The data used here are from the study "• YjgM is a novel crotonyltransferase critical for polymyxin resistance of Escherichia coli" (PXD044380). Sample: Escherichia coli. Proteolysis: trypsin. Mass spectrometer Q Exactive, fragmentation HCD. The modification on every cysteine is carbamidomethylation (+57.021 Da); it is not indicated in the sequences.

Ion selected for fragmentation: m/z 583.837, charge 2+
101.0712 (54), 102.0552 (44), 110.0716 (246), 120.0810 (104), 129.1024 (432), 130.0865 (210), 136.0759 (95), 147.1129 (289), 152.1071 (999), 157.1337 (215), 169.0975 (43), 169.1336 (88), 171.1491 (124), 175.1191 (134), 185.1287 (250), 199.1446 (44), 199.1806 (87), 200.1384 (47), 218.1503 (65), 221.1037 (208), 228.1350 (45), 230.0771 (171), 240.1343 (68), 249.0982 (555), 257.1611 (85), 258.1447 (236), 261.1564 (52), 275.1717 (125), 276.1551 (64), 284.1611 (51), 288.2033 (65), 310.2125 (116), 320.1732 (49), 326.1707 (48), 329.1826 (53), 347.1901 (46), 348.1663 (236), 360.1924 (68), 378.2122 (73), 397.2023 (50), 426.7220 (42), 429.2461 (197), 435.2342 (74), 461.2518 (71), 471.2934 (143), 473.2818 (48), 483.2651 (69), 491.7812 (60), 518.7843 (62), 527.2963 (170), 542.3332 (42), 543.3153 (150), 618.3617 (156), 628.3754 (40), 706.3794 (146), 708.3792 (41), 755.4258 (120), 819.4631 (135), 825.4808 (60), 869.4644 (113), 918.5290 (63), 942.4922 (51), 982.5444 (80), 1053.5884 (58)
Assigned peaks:
| m/z | ion |
|---|---|
| 147.1129 | y1 |
| 275.1717 | y2 |
| 471.2934 | y3 |
| 618.3617 | y4 |
| 755.4258 | y5 |
| 378.2122 | y5²⁺ |
| 869.4644 | y6 |
| 435.2342 | y6²⁺ |
| 982.5444 | y7 |
| 491.7812 | y7²⁺ |
| 1053.5884 | y8 |
| 527.2963 | y8²⁺ |
| 185.1287 | b2 |
| 129.1024 | y1-H2O |
| 130.0865 | y1-NH3 |
| 257.1611 | y2-H2O |
| 258.1447 | y2-NH3 |
| 426.7220 | y6-NH3²⁺ |
| 483.2651 | y7-NH3²⁺ |
| 518.7843 | y8-NH3²⁺ |
| 157.1337 | a2 |
| 101.0712 | immonium Q |
| 110.0716 | immonium H |
| 120.0810 | immonium F |
Plausible peptides:
1. IALNHFK[Crotonyl]QK (confidence 90%)
Mods: crotonylation on K7
Explained intensity: 42%
Cleavages seen: 8 of 8
Protein: Adenylosuccinate lyase (purB, P0AB89)
Species: Escherichia coli
Termini: one end was not made by the enzyme
Residues whose order the peaks leave open: none